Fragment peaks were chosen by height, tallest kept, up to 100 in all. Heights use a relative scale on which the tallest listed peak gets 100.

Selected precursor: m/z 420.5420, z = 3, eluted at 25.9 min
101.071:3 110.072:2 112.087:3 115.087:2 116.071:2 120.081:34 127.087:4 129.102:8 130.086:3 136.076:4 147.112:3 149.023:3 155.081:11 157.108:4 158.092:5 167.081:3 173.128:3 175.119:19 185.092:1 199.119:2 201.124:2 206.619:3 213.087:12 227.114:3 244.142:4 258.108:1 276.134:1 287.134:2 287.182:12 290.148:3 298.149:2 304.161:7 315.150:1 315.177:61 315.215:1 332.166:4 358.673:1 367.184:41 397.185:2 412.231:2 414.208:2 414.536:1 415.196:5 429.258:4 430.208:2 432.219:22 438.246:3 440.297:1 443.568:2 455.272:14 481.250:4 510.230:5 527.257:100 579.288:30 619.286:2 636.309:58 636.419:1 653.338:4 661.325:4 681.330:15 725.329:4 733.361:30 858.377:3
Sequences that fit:
1. RSAPDPGFQER | 99%
Elemental formula: C53H82N18O18
Calculated mass: 1258.6054 Da
Precursor error: -1.0 ppm
Bonds covered: 9 of 10
Organism: Macaca mulatta
Precursor neutral mass: 1258.604 Da
Specificity: one end was not made by the enzyme
Identified fragments: imm. Q at 101.07, imm. R-NH3 at 112.09, imm. F at 120.08, PG-CO internal at 127.09, PG internal at 155.08, y1-H2O at 157.11, b3^2 at 158.09, y1 at 175.12, PD-CO internal at 185.09, b4^2 at 206.62, PD internal at 213.09, b2-NH3 at 227.11, b2 at 244.14, QE internal at 258.11, FQ internal at 276.13, y2-NH3 at 287.13, a3 at 287.18, y4^2 at 290.15, b3-NH3 at 298.15, y2 at 304.16, b3 at 315.18, b7-H2O^2 at 332.17, y6-NH3^2 at 358.67, y6^2 at 367.18, b4 at 412.23, y3-H2O at 414.21, p-H2O^3 at 414.54, y3-NH3 at 415.20, PGFQ internal at 430.21, y3 at 432.22, b5-NH3 at 510.23, b5 at 527.26, y4 at 579.29, y5-NH3 at 619.29, y5 at 636.31, a7 at 653.34, b7 at 681.33, y6 at 733.36

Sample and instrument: Species of origin: Macaca mulatta. Sample details: material: cerebrospinal fluid. Digestion of the proteins employed trypsin. Fragment spectra were generated by HCD and measured on Q Exactive.